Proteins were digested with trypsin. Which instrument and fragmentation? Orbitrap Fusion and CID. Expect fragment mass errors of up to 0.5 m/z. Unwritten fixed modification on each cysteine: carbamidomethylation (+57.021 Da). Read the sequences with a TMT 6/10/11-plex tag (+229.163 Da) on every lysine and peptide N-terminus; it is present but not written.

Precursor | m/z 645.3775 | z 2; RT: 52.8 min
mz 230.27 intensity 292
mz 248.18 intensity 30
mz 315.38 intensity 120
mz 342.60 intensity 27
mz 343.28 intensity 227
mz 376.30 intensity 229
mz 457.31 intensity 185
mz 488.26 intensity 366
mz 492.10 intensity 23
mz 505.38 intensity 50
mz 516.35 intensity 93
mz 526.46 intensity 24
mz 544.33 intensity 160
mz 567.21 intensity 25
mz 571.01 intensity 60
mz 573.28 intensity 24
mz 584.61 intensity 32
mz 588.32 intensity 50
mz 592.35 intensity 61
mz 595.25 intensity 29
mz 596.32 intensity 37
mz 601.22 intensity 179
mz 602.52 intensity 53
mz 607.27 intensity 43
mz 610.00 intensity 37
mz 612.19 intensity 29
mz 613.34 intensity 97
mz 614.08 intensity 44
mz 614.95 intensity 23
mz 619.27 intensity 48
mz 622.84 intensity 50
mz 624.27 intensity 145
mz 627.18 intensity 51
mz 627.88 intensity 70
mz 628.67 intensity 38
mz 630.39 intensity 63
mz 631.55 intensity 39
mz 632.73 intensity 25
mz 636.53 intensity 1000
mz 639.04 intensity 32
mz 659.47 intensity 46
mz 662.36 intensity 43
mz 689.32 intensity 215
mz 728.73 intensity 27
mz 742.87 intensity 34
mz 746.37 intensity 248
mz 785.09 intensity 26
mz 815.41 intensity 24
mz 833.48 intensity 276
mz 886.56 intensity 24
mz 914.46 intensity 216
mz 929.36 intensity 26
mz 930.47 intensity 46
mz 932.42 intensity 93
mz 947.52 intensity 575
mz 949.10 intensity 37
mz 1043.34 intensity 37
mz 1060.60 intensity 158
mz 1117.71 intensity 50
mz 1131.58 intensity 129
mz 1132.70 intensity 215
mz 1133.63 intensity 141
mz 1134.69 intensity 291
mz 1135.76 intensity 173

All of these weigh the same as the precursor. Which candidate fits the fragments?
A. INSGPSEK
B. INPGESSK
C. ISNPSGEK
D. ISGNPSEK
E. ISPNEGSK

Answer: A

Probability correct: 0.99
Fragment ions:
315.38: a1
343.28: b1
376.30: y1
457.31: b2
488.26: y2-NH3
505.38: y2
516.35: a3
526.46: b3-H2O
544.33: b3
592.35: y3
601.22: b4
636.53: p-H2O(2+)
689.32: y4
746.37: y5
815.41: y6-H2O
833.48: y6
914.46: b7
930.47: y7-NH3
947.52: y7